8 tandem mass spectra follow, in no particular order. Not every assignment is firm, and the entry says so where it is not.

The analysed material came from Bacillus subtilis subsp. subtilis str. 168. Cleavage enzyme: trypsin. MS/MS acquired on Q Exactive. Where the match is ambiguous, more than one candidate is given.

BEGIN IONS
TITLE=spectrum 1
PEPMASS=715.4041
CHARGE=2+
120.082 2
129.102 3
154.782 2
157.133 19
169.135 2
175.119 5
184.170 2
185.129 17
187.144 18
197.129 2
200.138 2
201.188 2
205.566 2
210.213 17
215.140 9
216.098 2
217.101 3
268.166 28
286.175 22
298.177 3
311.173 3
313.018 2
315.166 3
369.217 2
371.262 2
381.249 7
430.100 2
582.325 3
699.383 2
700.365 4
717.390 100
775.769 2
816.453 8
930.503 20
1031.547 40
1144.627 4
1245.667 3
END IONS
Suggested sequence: ALTITNVPGSTLSR - very high
Interpreted peaks:
157.13 → a2
169.14 → int(VP-CO)
175.12 → y1
185.13 → b2
187.14 → int(LT-CO)
197.13 → int(VP)
215.14 → int(LT)
216.10 → int(TN)
268.17 → b3-H2O
286.18 → b3
311.17 → int(NVP)
315.17 → int(TNV)
381.25 → b4-H2O
699.38 → y7-H2O
700.37 → y7-NH3
717.39 → y7
816.45 → y8
930.50 → y9
1031.55 → y10
1144.63 → y11
1245.67 → y12

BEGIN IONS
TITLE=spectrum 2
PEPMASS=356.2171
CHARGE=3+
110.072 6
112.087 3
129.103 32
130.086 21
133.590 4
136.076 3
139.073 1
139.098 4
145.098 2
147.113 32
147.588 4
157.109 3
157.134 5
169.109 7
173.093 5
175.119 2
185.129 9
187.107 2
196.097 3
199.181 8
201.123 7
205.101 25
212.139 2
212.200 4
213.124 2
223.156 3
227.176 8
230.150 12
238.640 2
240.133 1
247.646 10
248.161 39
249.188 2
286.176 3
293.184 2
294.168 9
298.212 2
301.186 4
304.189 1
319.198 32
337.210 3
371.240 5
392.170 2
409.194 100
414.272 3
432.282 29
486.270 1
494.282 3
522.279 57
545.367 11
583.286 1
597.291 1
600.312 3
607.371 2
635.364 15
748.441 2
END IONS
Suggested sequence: RHDIILATK - very high
Interpreted peaks:
110.07 → immonium H
112.09 → immonium R-NH3
129.10 → y1-H2O
130.09 → y1-NH3
139.07 → b2-NH3²⁺
145.10 → int(AT-CO)
147.11 → y1
147.59 → b2²⁺
157.13 → int(LA-CO)
173.09 → int(AT)
185.13 → int(LA)
196.10 → b3-H2O²⁺
199.18 → int(II-CO)
205.10 → b3²⁺
227.18 → int(II)
230.15 → y2-H2O
248.16 → y2
286.18 → int(LAT)
294.17 → b2
298.21 → int(ILA)
301.19 → y3-H2O
319.20 → y3
392.17 → b3-NH3
409.19 → b3
414.27 → y4-H2O
432.28 → y4
494.28 → a4
522.28 → b4
545.37 → y5
607.37 → a5
635.36 → b5
748.44 → b6

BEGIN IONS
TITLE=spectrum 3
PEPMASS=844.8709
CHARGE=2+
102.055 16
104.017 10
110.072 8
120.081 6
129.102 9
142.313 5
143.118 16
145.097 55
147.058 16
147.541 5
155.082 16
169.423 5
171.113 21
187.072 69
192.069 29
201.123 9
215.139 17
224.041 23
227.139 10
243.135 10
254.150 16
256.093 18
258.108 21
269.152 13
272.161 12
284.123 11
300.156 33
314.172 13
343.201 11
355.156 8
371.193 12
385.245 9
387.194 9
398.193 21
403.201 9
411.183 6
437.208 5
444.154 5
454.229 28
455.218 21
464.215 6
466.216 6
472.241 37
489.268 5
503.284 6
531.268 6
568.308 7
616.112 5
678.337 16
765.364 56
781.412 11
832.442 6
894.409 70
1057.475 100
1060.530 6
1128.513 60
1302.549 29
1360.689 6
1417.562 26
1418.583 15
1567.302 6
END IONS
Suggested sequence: TAVDC[+71.0371]AYESFQNGGR - high
Interpreted peaks:
102.06 → immonium E
120.08 → immonium F
143.12 → int(AV-CO)
145.10 → a2
155.08 → b2-H2O
171.11 → int(AV)
254.15 → b3-H2O
272.16 → b3
387.19 → b4
403.20 → y4
531.27 → y5
678.34 → y6
765.36 → y7
894.41 → y8
1057.48 → y9
1128.51 → y10
1302.55 → y11
1417.56 → y12

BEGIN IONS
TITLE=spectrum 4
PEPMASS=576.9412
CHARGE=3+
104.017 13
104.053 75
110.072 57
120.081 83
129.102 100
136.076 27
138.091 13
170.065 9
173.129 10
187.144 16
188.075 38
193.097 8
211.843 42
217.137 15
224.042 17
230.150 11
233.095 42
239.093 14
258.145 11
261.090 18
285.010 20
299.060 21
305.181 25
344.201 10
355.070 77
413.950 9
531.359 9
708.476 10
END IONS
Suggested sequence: MEADTDTYRDLLSAK - low
Interpreted peaks:
104.05 → immonium M
129.10 → y1-H2O
136.08 → immonium Y
233.10 → a2
261.09 → b2
305.18 → y3
531.36 → y5

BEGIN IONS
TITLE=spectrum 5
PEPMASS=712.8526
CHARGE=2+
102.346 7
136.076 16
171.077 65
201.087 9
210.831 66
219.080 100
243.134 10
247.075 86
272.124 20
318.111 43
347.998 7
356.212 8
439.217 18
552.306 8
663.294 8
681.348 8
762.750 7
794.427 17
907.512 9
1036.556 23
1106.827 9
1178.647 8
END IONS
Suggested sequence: DMAAEIIELYEK - very high
Interpreted peaks:
136.08 → immonium Y
201.09 → int(AE)
219.08 → a2
243.13 → int(EI)
247.08 → b2
272.12 → int(AAE)
318.11 → b3
439.22 → y3
552.31 → y4
681.35 → y5
794.43 → y6
907.51 → y7
1036.56 → y8
1178.65 → y10

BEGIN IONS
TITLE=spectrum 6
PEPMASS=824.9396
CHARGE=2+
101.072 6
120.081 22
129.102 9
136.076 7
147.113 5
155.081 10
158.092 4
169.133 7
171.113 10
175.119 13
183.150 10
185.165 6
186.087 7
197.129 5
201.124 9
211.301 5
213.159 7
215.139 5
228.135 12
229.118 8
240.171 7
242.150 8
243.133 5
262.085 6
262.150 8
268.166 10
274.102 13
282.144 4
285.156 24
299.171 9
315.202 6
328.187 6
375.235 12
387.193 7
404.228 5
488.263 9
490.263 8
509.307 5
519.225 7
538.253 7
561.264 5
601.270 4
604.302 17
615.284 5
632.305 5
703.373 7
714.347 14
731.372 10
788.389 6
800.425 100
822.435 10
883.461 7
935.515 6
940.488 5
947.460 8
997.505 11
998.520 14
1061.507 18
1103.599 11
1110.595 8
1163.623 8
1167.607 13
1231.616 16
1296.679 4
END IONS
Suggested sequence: SADIVEVIGDYVQLK - high
Interpreted peaks:
101.07 → immonium Q
129.10 → y1-H2O
136.08 → immonium Y
147.11 → y1
274.10 → b3
387.19 → b4
822.44 → y7
935.52 → y8
1163.62 → y10

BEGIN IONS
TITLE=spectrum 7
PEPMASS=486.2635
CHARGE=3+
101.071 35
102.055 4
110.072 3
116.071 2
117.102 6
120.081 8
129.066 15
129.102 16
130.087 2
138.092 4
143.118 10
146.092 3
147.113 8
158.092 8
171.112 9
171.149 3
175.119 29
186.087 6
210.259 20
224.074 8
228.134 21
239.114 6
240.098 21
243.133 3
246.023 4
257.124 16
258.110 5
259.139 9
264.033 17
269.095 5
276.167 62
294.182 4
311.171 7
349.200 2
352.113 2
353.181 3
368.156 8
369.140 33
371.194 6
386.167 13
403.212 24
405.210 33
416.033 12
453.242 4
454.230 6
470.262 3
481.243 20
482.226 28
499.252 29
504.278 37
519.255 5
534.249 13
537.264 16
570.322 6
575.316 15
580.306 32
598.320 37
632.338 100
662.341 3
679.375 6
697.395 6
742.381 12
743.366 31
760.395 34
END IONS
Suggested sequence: QQEIVVQGAVETR - very high
Interpreted peaks:
101.07 → a1
102.06 → immonium E
129.07 → int(GA)
143.12 → int(AV-CO)
158.09 → y1-NH3
171.11 → int(AV)
175.12 → y1
186.09 → int(QG)
228.13 → int(VQ)
239.11 → b2-H2O
240.10 → b2-NH3
243.13 → int(EI)
257.12 → b2
258.11 → int(QE)
259.14 → y2-NH3
276.17 → y2
353.18 → int(QEI-H2O)
368.16 → b3-H2O
369.14 → b3-NH3
371.19 → int(QEI)
386.17 → b3
405.21 → y3
470.26 → int(QEIV)
481.24 → b4-H2O
482.23 → b4-NH3
499.25 → b4
504.28 → y4
570.32 → a5
575.32 → y5
580.31 → b5-H2O
598.32 → b5
632.34 → y6
679.38 → b6-H2O
697.40 → b6
742.38 → y7-H2O
743.37 → y7-NH3
760.40 → y7

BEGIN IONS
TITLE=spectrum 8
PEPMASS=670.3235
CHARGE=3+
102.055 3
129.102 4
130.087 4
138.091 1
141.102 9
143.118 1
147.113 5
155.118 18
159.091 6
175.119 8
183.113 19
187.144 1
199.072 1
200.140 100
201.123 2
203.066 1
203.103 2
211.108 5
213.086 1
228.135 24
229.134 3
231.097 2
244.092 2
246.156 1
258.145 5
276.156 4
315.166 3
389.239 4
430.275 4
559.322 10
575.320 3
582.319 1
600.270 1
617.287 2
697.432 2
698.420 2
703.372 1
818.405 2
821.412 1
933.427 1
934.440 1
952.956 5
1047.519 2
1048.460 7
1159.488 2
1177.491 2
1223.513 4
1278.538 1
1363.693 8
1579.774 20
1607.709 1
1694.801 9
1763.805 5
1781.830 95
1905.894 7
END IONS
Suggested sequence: NISDSEAEVSRFDEAIAR - very high
Interpreted peaks:
102.06 → immonium E
175.12 → y1
183.11 → int(IS-H2O)
200.14 → a2
201.12 → int(IS)
203.07 → int(SD)
211.11 → b2-NH3
228.14 → b2
246.16 → y2
315.17 → b3
430.28 → y4
559.32 → y5
821.41 → y7
1047.52 → y9-NH3
1363.69 → y12
1579.77 → y14
1694.80 → y15
1763.81 → b16
1781.83 → y16